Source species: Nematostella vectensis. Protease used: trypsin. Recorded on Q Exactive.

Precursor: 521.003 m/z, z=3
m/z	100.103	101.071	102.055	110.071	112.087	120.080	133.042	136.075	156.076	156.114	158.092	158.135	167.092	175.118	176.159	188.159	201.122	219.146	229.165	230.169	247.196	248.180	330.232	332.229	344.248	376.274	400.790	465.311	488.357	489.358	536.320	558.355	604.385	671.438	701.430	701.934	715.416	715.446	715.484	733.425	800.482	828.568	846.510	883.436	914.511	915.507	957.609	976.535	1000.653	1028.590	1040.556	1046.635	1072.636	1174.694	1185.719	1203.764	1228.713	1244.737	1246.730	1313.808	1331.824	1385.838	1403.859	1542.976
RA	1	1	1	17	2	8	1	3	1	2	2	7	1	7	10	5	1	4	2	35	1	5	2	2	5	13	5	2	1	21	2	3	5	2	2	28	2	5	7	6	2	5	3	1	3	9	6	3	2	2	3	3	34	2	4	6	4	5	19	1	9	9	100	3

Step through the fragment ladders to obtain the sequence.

The precursor has m/z 521.003 and charge 3+, which gives a neutral mass of 1559.987 Da.

Take water plus a proton (19.018) as the start and read the y series from the C-terminus:
y1 376.274: +357.256 = K(+229.16)
y2 489.358: +113.084 = L/I
y3 604.385: +115.027 = D
y4 733.425: +129.040 = E
y5 846.510: +113.085 = L/I
y6 1203.764: +357.254 = K(+229.16)
Gap from the last y ion to MH+: 357.23 = Q with the terminal +229.16

b series, read from the N-terminus, beginning at a proton (1.007):
b2 715.484: +714.477 = a gap that fits K(+229.16) + Q, after taking off the terminal +229.16 (order open)
b3 828.568: +113.084 = L/I
b4 957.609: +129.041 = E
b5 1072.636: +115.027 = D
b6 1185.719: +113.083 = L/I
From the end of the b ladder to the whole peptide (MH+, less water): 357.26 = K(+229.16)

Result: (tmt)-QK(tmt)IEDIK(tmt), 1559.986 Da (calculated). Caveat: nothing in these steps tells L from I.

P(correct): 99%
Explained peaks: 376.274 -> y1, 489.358 -> y2, 604.385 -> y3, 733.425 -> y4, 846.510 -> y5, 1203.764 -> y6, 715.484 -> b2, 828.568 -> b3, 957.609 -> b4, 1072.636 -> b5, 1185.719 -> b6, 715.416 -> y4-H2O, 330.232 -> a1, 101.071 -> imm Q, 102.055 -> imm E, 230.169 -> intact tag